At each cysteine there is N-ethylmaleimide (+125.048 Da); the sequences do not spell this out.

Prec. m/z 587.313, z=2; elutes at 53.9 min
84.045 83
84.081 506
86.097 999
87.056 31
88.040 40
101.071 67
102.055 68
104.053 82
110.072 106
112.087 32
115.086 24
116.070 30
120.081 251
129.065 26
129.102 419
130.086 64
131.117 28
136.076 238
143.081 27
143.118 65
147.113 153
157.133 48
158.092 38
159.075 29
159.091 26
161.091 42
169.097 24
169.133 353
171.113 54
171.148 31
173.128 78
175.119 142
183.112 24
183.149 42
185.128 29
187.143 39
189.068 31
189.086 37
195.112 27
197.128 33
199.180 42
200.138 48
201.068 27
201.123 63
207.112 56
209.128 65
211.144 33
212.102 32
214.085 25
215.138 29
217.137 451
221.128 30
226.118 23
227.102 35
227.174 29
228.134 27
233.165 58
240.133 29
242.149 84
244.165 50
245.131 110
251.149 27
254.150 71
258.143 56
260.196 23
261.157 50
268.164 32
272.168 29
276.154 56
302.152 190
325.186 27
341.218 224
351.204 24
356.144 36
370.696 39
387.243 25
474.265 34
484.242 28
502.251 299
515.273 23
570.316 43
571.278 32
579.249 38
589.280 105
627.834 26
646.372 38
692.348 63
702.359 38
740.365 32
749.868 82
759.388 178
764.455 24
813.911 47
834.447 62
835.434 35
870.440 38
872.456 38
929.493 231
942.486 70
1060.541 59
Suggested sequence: IMGLGLSPEEK (secure)
PTMs: none
Chemical formula: C51H88N12O17S
Explained intensity: 54%
Organism: Rattus norvegicus
Observed mass: 1172.611 Da
Order not shown by the fragments: P8-E9
Peak identities:
imm E-H2O	84.045
imm K-NH3	84.081
imm L/I	86.097
imm E	102.055
imm M	104.053
y1-H2O+	129.102
y1-NH3+	130.086
y1+	147.113
a2+	217.137
int GLG	228.134
b2+	245.131
y2-H2O+	258.143
y2+	276.154
b3+	302.152
int GLGL	341.218
int PEE	356.144
y4-H2O+	484.242
y4+	502.251
y5-H2O+	571.278
y5+	589.280
y6+	702.359
y7+	759.388
y9+	929.493
y10+	1060.541

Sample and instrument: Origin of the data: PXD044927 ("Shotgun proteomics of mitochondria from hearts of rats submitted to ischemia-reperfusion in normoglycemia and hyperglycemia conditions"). Sample organism: Rattus norvegicus. Conditions of this sample: material: cardiac mitochondria; treatment: ex vivo ischemia-reperfusion; medium: hyperglycemic Krebs-Henseleit buffer. Proteolysis was carried out with trypsin. The data come from Q Exactive HF.